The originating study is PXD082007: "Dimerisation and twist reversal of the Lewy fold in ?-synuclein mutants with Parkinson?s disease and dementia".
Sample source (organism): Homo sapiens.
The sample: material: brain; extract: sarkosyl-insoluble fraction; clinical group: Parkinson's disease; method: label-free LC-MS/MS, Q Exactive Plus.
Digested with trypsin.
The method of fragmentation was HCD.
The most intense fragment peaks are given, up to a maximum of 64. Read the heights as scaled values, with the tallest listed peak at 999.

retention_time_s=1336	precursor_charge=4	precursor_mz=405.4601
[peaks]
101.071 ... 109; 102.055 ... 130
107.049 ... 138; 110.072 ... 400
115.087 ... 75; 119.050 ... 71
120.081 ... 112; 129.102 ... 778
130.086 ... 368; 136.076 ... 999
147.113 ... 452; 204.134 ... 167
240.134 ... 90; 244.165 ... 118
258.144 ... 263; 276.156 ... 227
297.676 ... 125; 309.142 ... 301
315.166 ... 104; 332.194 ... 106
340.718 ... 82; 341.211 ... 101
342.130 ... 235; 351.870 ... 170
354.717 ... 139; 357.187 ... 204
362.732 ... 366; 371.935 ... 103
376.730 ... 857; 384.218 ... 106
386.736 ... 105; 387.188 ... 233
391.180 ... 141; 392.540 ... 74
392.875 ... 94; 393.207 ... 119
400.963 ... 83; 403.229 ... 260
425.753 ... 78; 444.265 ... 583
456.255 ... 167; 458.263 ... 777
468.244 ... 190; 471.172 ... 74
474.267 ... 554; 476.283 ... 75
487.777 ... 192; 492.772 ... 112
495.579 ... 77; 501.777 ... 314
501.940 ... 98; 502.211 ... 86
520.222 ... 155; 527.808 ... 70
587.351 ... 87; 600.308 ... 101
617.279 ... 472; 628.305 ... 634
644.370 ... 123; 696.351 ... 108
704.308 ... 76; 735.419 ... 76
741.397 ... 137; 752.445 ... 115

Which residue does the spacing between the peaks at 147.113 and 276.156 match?
They sit 129.043 apart, and that matches glutamate (E) (residue mass 129.043).

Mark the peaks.
  147.113 y1
  276.156 y2
  391.180 y3
  520.222 y4
  617.279 y5
  309.142 y5(2+)
  704.308 y6
  341.211 b6(2+)
  752.445 b7
  376.730 b7(2+)
  458.263 b8(2+)
  501.777 b9(2+)
  129.102 y1-H2O
  130.086 y1-NH3
  258.144 y2-H2O
  502.211 y4-H2O
  735.419 b7-NH3
  492.772 b9-H2O(2+)
  342.130 int(PED)
  471.172 int(PEDE)
  102.055 imm. E
  136.076 imm. Y

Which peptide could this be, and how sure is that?
RPRAVTAYSPEDEK, 99%